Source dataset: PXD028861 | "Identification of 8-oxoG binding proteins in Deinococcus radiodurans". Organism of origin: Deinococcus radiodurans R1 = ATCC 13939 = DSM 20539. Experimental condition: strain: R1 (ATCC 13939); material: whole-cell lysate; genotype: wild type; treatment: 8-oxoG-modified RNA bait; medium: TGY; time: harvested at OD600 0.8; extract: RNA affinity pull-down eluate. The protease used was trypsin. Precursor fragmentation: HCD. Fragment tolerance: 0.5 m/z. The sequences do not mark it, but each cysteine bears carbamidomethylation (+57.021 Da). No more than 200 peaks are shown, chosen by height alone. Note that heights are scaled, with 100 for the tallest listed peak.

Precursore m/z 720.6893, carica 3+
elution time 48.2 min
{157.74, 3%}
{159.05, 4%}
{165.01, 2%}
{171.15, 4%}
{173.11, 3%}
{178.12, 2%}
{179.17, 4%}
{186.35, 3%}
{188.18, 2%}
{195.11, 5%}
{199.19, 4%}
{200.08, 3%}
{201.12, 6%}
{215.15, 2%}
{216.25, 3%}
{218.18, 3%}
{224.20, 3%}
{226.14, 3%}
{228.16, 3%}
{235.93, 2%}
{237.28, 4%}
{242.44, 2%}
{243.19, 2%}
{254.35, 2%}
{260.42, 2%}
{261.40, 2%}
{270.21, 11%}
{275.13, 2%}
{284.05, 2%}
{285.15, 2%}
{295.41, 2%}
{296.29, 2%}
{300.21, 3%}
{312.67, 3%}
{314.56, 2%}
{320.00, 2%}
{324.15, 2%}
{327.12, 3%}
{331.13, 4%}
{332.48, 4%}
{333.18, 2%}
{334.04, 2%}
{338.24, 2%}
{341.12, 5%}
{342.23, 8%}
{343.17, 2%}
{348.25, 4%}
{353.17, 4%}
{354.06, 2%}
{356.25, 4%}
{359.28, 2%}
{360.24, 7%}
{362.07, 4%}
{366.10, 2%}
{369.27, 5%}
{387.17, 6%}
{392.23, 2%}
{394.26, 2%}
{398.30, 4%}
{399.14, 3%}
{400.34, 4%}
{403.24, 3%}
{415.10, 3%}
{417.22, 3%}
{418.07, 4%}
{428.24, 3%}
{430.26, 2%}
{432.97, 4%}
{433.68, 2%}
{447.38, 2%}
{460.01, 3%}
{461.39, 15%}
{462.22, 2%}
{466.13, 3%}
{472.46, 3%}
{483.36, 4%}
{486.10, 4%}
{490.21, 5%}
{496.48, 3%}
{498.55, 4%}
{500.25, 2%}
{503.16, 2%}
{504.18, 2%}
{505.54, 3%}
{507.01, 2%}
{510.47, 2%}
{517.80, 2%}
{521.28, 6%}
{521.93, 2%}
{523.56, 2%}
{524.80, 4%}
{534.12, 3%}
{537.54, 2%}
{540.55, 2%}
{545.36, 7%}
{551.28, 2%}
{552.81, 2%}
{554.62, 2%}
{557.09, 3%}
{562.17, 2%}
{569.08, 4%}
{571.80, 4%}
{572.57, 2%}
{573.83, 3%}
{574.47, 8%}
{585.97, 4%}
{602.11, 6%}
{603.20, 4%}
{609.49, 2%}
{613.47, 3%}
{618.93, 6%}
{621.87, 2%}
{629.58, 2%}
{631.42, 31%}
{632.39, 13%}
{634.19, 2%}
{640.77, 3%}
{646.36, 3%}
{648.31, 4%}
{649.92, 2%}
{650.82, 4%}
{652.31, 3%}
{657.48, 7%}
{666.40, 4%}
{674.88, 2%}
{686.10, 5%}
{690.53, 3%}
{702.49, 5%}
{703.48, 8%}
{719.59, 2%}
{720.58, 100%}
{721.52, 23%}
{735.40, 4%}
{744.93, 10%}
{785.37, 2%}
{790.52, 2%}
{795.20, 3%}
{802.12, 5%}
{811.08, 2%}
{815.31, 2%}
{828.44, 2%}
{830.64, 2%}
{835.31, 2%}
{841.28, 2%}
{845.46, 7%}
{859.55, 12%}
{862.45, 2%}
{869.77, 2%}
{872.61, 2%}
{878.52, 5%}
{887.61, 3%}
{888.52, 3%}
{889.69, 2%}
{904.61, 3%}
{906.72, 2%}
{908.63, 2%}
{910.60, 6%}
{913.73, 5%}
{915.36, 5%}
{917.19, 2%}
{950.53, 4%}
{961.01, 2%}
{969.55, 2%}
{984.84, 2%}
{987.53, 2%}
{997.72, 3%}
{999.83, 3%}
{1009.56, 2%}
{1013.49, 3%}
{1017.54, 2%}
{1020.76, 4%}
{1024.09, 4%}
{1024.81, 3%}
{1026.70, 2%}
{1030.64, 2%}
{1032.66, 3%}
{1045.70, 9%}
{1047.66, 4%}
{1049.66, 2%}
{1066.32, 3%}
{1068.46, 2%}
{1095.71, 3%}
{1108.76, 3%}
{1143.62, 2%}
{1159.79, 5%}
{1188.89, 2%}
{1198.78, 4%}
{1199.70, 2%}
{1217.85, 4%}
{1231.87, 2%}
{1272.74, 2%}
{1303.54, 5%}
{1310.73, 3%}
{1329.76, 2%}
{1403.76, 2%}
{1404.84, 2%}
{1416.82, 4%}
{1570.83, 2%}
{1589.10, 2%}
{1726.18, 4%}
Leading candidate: LSSVGQGKDENGEDLGLTNAR
Probability: 0.99
Calculated mass: 2159.0455 Da
Precursor error: +0.3 ppm
Matched intensity: 20%
Backbone bonds with an ion: 15 of 20
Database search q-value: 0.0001
Species: Deinococcus radiodurans
Residues the ladder does not order: S3-V4, G5-Q6, G12-E13, N19-R21
Peaks accounted for: 201.12 is b2, 270.21 is b3-H2O, 360.24 is y3, 369.27 is b4-H2O, 461.39 is y4, 462.22 is y4 isotope, 523.56 is y10^2+, 574.47 is y5, 613.47 is y6-H2O, 629.58 is b7, 631.42 is y6, 632.39 is y6 isotope, 702.49 is y13^2+, 744.93 is y7, 795.20 is y15^2+, 859.55 is y8, 872.61 is b9, 887.61 is y17^2+, 1024.09 is y20^2+, 1045.70 is y10, 1159.79 is y11, 1403.76 is y13, 1404.84 is y13 isotope, 1416.82 is b14